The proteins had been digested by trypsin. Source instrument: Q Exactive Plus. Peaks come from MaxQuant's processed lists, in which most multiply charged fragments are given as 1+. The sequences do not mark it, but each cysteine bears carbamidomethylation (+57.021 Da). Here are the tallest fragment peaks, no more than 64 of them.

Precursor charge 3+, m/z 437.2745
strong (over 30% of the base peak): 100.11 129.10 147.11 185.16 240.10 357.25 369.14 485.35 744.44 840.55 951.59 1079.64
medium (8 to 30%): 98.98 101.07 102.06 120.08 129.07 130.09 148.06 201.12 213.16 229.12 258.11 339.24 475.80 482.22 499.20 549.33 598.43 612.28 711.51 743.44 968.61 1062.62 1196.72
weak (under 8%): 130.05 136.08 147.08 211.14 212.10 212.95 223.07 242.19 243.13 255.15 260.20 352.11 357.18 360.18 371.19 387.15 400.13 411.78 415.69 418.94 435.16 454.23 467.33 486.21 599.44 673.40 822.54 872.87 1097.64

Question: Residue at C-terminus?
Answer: Lysine, i.e. K.

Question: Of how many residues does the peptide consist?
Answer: Its length is 11 residues.

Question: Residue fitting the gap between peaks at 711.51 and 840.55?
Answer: Between the peaks lies a gap of 129.04, matching glutamate (E), for which the residue mass is 129.04.

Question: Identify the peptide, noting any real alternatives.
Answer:
#1 IVEQEIIKPLK (0.99)

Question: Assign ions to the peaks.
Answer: 101.07 [imm(Q)], 102.06 [imm(E)], 129.10 [y(1)-H2O], 130.09 [y(1)-NH3], 147.11 [y(1)], 185.16 [a(2)], 201.12 [int(VE-CO)], 211.14 [int(PL)], 213.16 [b(2)], 229.12 [int(VE)], 240.10 [int(EQ-H2O)], 242.19 [y(2)-H2O], 243.13 [int(EI)], 258.11 [int(EQ)], 260.20 [y(2)], 339.24 [y(3)-H2O], 357.18 [int(VEQ)], 357.25 [y(3)], 369.14 [int(EQE-H2O)], 371.19 [int(QEI)], 387.15 [int(EQE)], 411.78 [y(7)-H2O^2+], 467.33 [y(4)-H2O], 475.80 [y(8)-H2O^2+], 485.35 [y(4)], 486.21 [int(VEQE)], 549.33 [y(9)^2+], 598.43 [y(5)], 711.51 [y(6)], 822.54 [y(7)-H2O], 840.55 [y(7)], 951.59 [y(8)-NH3], 968.61 [y(8)], 1079.64 [y(9)-H2O], 1097.64 [y(9)], 1196.72 [y(10)]